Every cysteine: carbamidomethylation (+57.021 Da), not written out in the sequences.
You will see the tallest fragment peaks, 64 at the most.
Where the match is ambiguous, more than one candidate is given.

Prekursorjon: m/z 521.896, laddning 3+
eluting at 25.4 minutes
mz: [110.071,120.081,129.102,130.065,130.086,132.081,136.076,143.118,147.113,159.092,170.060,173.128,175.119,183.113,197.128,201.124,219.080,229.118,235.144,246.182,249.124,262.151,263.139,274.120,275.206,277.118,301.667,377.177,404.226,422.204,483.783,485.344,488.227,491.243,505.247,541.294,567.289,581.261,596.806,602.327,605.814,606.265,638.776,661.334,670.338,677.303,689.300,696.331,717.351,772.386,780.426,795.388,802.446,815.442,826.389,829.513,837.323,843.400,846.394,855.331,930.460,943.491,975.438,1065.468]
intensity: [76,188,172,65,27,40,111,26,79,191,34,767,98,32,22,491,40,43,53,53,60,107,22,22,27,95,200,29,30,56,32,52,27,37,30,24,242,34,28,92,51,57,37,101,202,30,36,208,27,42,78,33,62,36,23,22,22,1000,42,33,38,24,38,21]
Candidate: WTDWEEDPKDSR [almost certain, 99%]
Modifications: none
Calculated monoisotopic mass: 1562.6638 Da
Share of listed intensity explained: 16%
From protein: Prolow-density lipoprotein receptor-related protein 1 (Lrp1, Q91ZX7)
Position in protein: 665-676
Protein's organism: Mus musculus
Fragment matches:
  175.119 y1
  262.151 y2
  377.177 y3
  602.327 y5
  301.667 y5^2
  717.351 y6
  846.394 y7
  975.438 y8
  488.227 y8^2
  581.261 y9^2
  638.776 y10^2
  689.300 y11^2
  159.092 immonium W

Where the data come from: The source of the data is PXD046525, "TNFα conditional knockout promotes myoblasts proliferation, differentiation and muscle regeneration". The sample under study is from Mus musculus. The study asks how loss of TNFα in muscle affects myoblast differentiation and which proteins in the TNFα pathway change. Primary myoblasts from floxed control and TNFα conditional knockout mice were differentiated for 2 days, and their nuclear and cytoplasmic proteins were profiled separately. The sample: material: primary myoblasts; genotype: floxed control (Tnf flox); time: 2 days differentiation; extract: cytoplasmic protein fraction. Digestion protease: trypsin. MS/MS on Orbitrap Exploris 480, fragmentation by HCD.